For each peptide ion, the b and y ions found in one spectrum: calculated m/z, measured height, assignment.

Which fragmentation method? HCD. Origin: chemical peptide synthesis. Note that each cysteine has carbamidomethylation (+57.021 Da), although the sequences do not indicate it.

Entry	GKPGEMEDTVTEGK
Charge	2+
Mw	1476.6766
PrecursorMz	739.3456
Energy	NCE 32
#Product m/z|RA|Ion
147.113|50|y1
186.124|210|b2
204.134|230|y2
283.176|10|b3
333.177|70|y3
434.225|200|y4
533.293|40|y5
634.341|130|y6
637.782|90|b12(2+)
646.787|999|y12(2+)
710.835|30|y13(2+)
749.368|110|y7
844.351|20|b8
878.410|150|y8
945.398|20|b9
1009.451|170|y9
1044.467|20|b10
1138.493|80|y10
1145.514|20|b11
1195.515|280|y11
1274.557|30|b12
1292.568|300|y12

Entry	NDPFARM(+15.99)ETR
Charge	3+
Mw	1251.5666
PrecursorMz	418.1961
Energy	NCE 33
#Product m/z|RA|Ion
175.119|257|y1
230.077|285|b2
276.167|799|y2
354.677|86|y5(2+)
390.195|428|y6(2+)
405.209|57|y3
463.729|913|y7(2+)
512.256|999|y8(2+)
552.245|29|y4
569.769|57|y9(2+)

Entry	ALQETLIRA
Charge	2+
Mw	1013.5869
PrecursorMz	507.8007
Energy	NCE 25
#Product m/z|RA|Ion
185.128|440|b2
246.156|310|y2
287.190|30|y5(2+)
313.187|250|b3
359.240|270|y3
415.740|729|y7(2+)
442.230|100|b4
463.277|110|b8(2+)
472.324|180|y4
543.277|50|b5
573.372|519|y5
656.361|40|b6
702.414|999|y6
769.445|20|b7
830.473|949|y7

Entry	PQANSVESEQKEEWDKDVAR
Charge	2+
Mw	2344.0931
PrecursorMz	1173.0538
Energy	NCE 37
#Product m/z|RA|Ion
175.119|330|y1
226.119|899|b2
246.156|100|y2
297.156|420|b3
345.224|859|y3
411.199|230|b4
460.251|120|y4
498.231|170|b5
588.346|999|y5
703.373|140|y6
889.453|330|y7
1018.495|330|y8
1060.498|100|y18(2+)
1147.538|280|y9
1275.633|240|y10
1403.691|170|y11
1619.766|200|y13
1748.809|180|y14